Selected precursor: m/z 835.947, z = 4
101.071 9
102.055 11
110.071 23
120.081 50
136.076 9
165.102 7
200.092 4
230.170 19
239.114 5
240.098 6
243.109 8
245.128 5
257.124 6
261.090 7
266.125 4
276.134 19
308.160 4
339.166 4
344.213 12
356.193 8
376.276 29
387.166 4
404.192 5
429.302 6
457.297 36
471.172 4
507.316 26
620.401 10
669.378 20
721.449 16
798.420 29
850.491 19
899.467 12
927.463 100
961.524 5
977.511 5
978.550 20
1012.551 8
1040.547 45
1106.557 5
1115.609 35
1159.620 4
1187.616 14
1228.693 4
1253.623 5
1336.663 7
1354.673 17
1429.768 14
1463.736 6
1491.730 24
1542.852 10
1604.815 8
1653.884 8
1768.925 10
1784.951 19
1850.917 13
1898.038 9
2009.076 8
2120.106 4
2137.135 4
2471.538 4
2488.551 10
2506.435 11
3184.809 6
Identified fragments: 376.276 is y1 +K[TMT6plex] | 507.316 is y2 +M | 620.401 is y3 +I | 721.449 is y4 +T | 850.491 is y5 +E | 978.550 is y6 +Q | 1115.609 is y7 +H | 1228.693 is y8 +L | 1429.768 is y10 +NS | 1542.852 is y11 +L | 1784.951 is y13 +NQ | 1898.038 is y14 +L | 344.213 is b1 +[TMT6plex]-N | 457.297 is b2 +L | 669.378 is b4 +PD | 798.420 is b5 +E | 927.463 is b6 +E | 1040.547 is b7 +I | 1187.616 is b8 +F | 961.524 is y6-17 | 1653.884 is y12-17 | 2009.076 is y15-17 | 2137.135 is y16-17 | 429.302 is a2 | 899.467 is a6 | 1012.551 is a7 | 1159.620 is a8 | 243.109 is internal-NQ | 257.124 is internal-QQ | 266.125 is internal-HQ | 276.134 is internal-FQ | 356.193 is internal-QLN | 404.192 is internal-FQQ | 471.172 is internal-PDEE | 101.071 is Imm-Q | 102.055 is Imm-E | 110.071 is Imm-H | 120.081 is Imm-F | 230.170 is cleaved tag
Top hit: [TMT6plex]-NLPDEEIFQQLNQLNSLHQETIMK[TMT6plex] - secure
Molecular formula: C141[13C]8H240N36[15N]2O46S | Matched intensity: 78% | Backbone bonds with an ion: 19 of 23 | Source protein: COMM domain-containing protein 8 (COMMD8, Q9NX08) | Species: Homo sapiens | Observed mass: 3339.759 Da | Order not shown by the fragments: P3-D4, N12-Q13, N15-S16

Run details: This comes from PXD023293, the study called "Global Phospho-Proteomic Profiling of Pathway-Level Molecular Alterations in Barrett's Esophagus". The sample was taken from Homo sapiens. The sample: material: esophageal biopsy; multiplexed: Barrett's esophagus, paired adjacent normal and non-Barrett's control biopsies. Protease: trypsin. The peptides were measured on Q Exactive HF-X. Processing: isotope clusters collapsed and converted to charge 1; other peaks left as measured.